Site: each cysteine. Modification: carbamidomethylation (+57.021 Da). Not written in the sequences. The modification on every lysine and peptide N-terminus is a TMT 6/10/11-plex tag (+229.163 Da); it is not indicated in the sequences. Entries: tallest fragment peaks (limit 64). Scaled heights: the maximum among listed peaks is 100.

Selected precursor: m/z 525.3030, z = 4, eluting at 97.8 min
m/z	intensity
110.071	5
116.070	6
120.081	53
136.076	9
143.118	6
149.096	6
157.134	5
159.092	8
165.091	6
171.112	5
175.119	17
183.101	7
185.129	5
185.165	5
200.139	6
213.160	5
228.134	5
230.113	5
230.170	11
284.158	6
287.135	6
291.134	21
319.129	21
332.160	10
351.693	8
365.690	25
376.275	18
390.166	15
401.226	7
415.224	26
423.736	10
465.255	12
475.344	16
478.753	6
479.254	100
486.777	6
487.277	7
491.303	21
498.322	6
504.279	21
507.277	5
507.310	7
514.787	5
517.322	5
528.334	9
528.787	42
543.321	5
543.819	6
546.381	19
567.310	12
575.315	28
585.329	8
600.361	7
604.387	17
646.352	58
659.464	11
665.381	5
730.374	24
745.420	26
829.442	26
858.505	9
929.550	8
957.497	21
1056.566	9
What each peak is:
479.254,b6 2+
646.352,y6
528.787,b7 2+
575.315,y5
745.420,y7
415.224,b5 2+
829.442,b5
365.690,b4 2+
730.374,b4
504.279,y4
957.497,b6
175.119,y1
567.310,b3
230.170,intact tag
136.076,Imm-Y
858.505,y8
1056.566,b7
929.550,y9
585.329,b8 2+
143.118,VA-CO internal
284.158,b3 2+
200.139,VQ-CO internal
287.135,y2-NH3
185.165,VL-CO internal
228.134,VQ internal
230.113,AAS internal
213.160,VL internal
185.129,LA internal
171.112,VA internal
110.071,Imm-H
157.134,LA-CO internal
Assignment: HAEYVQVLALVAASLER
Assignment confidence: near certain, 99%
Modifications: only the fixed ones | Mass error: +2.1 ppm | Share of listed intensity explained: 59% | Bonds covered: 12 of 16 | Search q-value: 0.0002 | Observed mass: 2097.183 Da | Order not shown by the fragments: H1-E3, S14-E16

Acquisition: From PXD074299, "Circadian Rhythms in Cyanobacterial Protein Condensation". The sample was sourced from Synechococcus elongatus PCC 7942 = FACHB-805. Sample conditions: strain: PCC 7942; time: dawn; extract: soluble supernatant fraction. Digestion was done with trypsin. Spectra were recorded on Orbitrap Fusion Lumos using HCD fragmentation.